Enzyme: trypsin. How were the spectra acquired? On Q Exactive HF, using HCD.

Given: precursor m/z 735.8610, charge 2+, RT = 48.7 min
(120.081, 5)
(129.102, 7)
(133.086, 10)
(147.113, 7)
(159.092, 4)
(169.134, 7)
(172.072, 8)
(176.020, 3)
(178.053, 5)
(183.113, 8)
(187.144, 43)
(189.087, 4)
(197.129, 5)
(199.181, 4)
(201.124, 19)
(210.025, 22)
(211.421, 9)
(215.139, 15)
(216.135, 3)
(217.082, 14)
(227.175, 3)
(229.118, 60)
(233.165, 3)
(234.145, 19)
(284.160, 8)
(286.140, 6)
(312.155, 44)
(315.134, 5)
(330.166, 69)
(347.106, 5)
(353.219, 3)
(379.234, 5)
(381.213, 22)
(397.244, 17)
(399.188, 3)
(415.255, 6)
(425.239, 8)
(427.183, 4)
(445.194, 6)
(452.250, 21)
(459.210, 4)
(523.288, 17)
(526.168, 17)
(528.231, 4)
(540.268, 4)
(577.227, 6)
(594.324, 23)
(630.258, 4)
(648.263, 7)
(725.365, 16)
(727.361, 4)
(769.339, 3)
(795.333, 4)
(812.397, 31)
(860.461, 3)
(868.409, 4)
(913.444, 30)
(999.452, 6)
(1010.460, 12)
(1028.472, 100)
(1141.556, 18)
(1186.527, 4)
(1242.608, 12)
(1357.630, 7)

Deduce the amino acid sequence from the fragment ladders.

From precursor m/z 735.8610 and charge 2+, the neutral mass comes to 1469.707 Da.

Here is the y series, read from the C-terminus and starting from water plus a proton (19.018):
y1 147.113: +128.095 = K
y2 234.145: +87.032 = S
y3 381.213: +147.068 = F
y4 452.250: +71.037 = A
y5 523.288: +71.038 = A
y6 594.324: +71.036 = A
y7 725.365: +131.041 = M
y8 812.397: +87.032 = S
y9 913.444: +101.047 = T
y10 1028.472: +115.028 = possibly D
y11 1141.556: +113.084 = L/I
y12 1242.608: +101.052 = T
y13 1357.630: +115.022 = D
Remaining mass between the last y ion and MH+: 113.08 = L/I

The b ions, taken from the N-terminus, build up from a proton (1.007):
b2 229.118: +228.111 = a gap (could be D + L/I, or E + V, or M + P, in either order)
b3 330.166: +101.048 = T

Result: LDTL<gap 115.028>TSMAAAFSK, incomplete where a mass is shown. Leu and Ile weigh the same, so both are written L.

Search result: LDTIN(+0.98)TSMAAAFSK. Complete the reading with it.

115.028 Da is N(+0.98), whose residues add up to 115.027.
The peptide's calculated mass is 1469.707 Da.

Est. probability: 99%
Interpreted peaks: 147.113 -> y1 | 234.145 -> y2 | 381.213 -> y3 | 452.250 -> y4 | 523.288 -> y5 | 594.324 -> y6 | 725.365 -> y7 | 812.397 -> y8 | 913.444 -> y9 | 1028.472 -> y10 | 1141.556 -> y11 | 1242.608 -> y12 | 1357.630 -> y13 | 229.118 -> b2 | 330.166 -> b3 | 129.102 -> y1-H2O | 216.135 -> y2-H2O | 1010.460 -> y10-H2O | 312.155 -> b3-H2O | 425.239 -> b4-H2O | 540.268 -> b5-H2O | 201.124 -> a2 | 187.144 -> TI-CO internal | 189.087 -> TS internal | 197.129 -> TI-H2O internal | 215.139 -> TI internal | 217.082 -> DT internal | 445.194 -> DTIN(+0.98) internal | 120.081 -> immonium F